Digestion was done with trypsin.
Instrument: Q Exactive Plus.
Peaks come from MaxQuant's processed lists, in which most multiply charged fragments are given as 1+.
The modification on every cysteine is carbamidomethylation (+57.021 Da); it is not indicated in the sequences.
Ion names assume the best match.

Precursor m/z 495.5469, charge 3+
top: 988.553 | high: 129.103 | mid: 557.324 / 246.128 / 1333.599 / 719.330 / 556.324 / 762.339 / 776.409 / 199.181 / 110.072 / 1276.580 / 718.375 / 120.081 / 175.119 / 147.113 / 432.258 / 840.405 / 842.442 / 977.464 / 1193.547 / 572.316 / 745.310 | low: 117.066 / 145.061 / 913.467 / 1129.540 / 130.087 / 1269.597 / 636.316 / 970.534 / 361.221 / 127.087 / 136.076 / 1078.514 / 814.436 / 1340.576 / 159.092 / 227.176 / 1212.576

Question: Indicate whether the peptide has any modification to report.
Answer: Yes, as follows: oxidation on M3 and oxidation on M10.

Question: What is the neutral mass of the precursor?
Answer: The expression (m/z − 1.00728) × 3 evaluates to 1483.619 Da.

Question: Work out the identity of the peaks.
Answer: 175.119 y1; 361.221 y3; 432.258 y4; 636.316 y6; 840.405 y8; 977.464 y9; 1078.514 y10; 1193.547 y11; 1340.576 y12; 145.061 b2; 572.316 y6-CH4SO; 776.409 y8-CH4SO; 913.467 y9-CH4SO; 1129.540 y11-CH4SO; 1276.580 y12-CH4SO; 1333.599 y13-CH4SO; 117.066 a2; 110.072 immonium H; 120.081 immonium F

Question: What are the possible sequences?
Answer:
* SGM[Oxidation]DTHGFGM[Oxidation]ASVR (confidence 99%)

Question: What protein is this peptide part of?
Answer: 2-amino-3-ketobutyrate coenzyme A ligase (kbl, A0A7H8UBI7), residues 67 to 80.

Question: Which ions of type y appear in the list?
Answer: y1, y3, y4, y6, y8, y9, y10, y11 and y12.

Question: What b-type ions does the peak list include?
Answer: b2.

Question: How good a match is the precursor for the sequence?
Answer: The error is +0.3 ppm, given a calculated m/z of 495.5467.